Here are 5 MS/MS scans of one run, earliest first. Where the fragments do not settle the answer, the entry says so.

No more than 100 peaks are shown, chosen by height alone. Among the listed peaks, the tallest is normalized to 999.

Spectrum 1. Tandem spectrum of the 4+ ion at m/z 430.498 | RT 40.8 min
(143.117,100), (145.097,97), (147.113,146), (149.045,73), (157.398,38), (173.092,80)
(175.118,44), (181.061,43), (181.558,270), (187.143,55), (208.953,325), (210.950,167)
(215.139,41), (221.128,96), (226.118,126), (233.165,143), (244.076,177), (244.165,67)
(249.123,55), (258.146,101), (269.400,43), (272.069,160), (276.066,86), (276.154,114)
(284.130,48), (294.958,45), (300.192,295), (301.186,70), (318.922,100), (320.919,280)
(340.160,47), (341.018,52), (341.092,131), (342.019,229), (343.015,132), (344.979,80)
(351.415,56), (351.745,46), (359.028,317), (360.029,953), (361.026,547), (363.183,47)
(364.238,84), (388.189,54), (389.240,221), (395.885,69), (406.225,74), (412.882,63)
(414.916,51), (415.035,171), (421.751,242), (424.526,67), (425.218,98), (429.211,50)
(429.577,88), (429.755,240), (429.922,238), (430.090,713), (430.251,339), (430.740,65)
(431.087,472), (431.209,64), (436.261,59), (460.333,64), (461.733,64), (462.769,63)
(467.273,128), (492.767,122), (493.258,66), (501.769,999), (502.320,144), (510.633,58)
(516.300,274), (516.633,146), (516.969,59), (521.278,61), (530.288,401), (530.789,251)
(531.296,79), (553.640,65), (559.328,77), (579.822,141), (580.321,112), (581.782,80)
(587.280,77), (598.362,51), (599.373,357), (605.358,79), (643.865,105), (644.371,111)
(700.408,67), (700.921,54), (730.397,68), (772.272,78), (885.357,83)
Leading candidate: ATFIKVPQNPH[+57.0215]GKPK
Match confidence: very weak, 20%
Alternative assignments: ATFIKVPQNPHGK[+57.0215]PK (very weak, 15%); none of these (moderate, 65%)
Fragment matches, taking the likeliest candidate: 145.097 = a2, 147.113 = y1, 173.092 = b2, 244.165 = y2, 467.273 = y12^3, 516.300 = y13^3, 516.633 = y13^3 13C, 516.969 = y13^3 13C2, 530.288 = y9^2, 530.789 = y9^2 13C, 579.822 = y10^2, 580.321 = y10^2 13C, 643.865 = y11^2, 644.371 = y11^2 13C, 700.408 = y12^2

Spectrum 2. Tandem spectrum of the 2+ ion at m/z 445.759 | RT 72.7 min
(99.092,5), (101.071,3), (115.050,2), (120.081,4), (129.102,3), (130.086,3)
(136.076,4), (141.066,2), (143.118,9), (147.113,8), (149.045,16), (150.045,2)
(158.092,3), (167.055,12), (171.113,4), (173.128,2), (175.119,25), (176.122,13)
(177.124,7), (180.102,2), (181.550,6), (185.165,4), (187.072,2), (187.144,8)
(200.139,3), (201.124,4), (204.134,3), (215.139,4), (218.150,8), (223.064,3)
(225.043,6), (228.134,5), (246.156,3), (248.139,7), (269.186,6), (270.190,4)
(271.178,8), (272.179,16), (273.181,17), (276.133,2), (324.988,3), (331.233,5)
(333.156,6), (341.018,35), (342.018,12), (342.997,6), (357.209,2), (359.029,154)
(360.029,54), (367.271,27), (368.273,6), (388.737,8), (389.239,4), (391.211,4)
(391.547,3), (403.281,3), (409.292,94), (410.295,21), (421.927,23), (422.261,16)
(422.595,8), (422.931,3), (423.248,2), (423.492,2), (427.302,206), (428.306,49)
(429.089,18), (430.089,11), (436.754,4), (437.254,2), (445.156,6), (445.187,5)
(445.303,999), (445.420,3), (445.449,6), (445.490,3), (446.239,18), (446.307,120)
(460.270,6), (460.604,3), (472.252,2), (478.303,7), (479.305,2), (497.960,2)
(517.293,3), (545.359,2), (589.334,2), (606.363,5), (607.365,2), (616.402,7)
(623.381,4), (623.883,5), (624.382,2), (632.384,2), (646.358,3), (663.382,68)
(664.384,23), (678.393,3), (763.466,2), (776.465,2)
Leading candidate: GGIGQFLAK
Match confidence: strong, 90%
Alternative assignments: none found
Fragment matches: 101.071 = immonium Q, 115.050 = b2, 120.081 = immonium F, 129.102 = y1-H2O, 130.086 = y1-NH3, 147.113 = y1, 200.139 = a3, 201.124 = y2-NH3, 218.150 = y2, 228.134 = b3, 331.233 = y3, 388.737 = y7^2, 389.239 = y7^2 13C, 436.754 = precursor-H2O^2, 437.254 = precursor-H2O^2 13C, 478.303 = y4, 479.305 = y4 13C, 589.334 = y5-NH3, 606.363 = y5, 607.365 = y5 13C, 646.358 = y6-NH3, 663.382 = y6, 664.384 = y6 13C, 776.465 = y7

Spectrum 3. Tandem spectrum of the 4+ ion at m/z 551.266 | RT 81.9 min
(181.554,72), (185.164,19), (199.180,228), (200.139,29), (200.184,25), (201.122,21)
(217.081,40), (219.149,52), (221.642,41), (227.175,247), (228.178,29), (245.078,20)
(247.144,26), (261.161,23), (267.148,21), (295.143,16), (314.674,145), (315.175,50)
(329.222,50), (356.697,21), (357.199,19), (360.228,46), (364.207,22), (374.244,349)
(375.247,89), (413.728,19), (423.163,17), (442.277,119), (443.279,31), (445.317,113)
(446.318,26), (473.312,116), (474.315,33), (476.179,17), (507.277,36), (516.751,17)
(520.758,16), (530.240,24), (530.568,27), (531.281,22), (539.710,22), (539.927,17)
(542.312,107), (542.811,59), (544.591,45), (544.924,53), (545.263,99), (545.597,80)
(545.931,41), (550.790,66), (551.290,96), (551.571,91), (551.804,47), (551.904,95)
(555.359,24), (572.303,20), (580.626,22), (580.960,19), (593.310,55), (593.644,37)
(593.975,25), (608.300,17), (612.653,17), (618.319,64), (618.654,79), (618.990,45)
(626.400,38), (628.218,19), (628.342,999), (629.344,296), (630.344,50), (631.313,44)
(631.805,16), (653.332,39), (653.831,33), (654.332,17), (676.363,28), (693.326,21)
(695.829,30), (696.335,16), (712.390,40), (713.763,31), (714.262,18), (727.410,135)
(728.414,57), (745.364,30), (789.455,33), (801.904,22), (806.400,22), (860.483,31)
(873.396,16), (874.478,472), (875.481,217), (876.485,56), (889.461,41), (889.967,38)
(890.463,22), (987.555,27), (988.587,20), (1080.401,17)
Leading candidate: no confident match

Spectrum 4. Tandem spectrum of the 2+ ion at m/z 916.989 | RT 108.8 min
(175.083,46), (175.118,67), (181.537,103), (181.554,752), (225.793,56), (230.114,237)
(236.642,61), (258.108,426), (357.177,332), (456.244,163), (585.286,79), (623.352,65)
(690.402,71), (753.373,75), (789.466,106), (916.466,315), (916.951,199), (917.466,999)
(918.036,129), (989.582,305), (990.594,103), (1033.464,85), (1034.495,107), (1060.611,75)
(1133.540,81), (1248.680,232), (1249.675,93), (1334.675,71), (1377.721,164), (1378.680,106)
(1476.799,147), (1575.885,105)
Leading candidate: [+57.0215]-AEVVEC[+57.0215]VSLVELTSLK
Match confidence: very weak, 35%
Alternative assignments: AE[+57.0215]VVEC[+57.0215]VSLVELTSLK (very weak, 5%); none of these (weak, 60%)
Fragment matches, taking the likeliest candidate: 230.114 = a2, 258.108 = b2, 357.177 = b3, 456.244 = b4, 585.286 = b5, 690.402 = y6, 789.466 = y7, 989.582 = y9, 990.594 = y9 13C, 1248.680 = y11, 1249.675 = y11 13C, 1377.721 = y12, 1476.799 = y13, 1575.885 = y14

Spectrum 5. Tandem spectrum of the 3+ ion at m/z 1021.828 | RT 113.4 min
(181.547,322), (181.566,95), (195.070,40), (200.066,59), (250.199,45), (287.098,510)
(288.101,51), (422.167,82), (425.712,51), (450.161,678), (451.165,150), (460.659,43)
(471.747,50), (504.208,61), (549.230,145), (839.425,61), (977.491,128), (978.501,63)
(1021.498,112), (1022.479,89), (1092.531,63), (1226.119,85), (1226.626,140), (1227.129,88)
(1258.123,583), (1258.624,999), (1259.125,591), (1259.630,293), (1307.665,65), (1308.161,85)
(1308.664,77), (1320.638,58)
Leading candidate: [+57.0215]-DNYVPEVSALDQEIIEVDPDTKEM[+15.9949]LK
Match confidence: very weak, 30%
Alternative assignments: D[+57.0215]NYVPEVSALDQEIIEVDPDTKEM[+15.9949]LK (very weak, 5%); none of these (moderate, 65%)
Fragment matches, taking the likeliest candidate: 287.098 = b2, 288.101 = b2 13C, 422.167 = a3, 450.161 = b3, 451.165 = b3 13C, 549.230 = b4, 977.491 = y8, 978.501 = y8 13C, 1092.531 = y9, 1258.123 = y22^2, 1258.624 = y22^2 13C, 1259.125 = y22^2 13C2, 1259.630 = y22^2 13C3, 1307.665 = y23^2, 1308.161 = y23^2 13C, 1308.664 = y23^2 13C2, 1320.638 = y11

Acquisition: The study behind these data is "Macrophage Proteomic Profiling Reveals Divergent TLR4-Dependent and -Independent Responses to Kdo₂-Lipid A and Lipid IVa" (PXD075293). organism=Mus musculus. Immortalized mouse bone-marrow-derived macrophages were stimulated with hexa-acylated Kdo2-lipid A or tetra-acylated lipid IVa extracellularly, by transfection, or by Pam3CSK4 priming followed by transfection (non-canonical inflammasome stimulation), and profiled by label-free proteomics. These runs are a pilot comparing acyloxyacyl hydrolase (AOAH) knockout and wild-type macrophages under double stimulation with Kdo2-lipid A. Recorded for this sample: strain: immortalized bone-marrow-derived macrophages (iBMDM); material: cells; genotype: wild type; treatment: Pam3CSK4 priming then transfected Kdo2-lipid A (double stimulation); time: 6 h priming then 24 h transfection. Peptides were generated by digestion with trypsin. Instrument = LTQ Orbitrap Elite; fragmentation = HCD.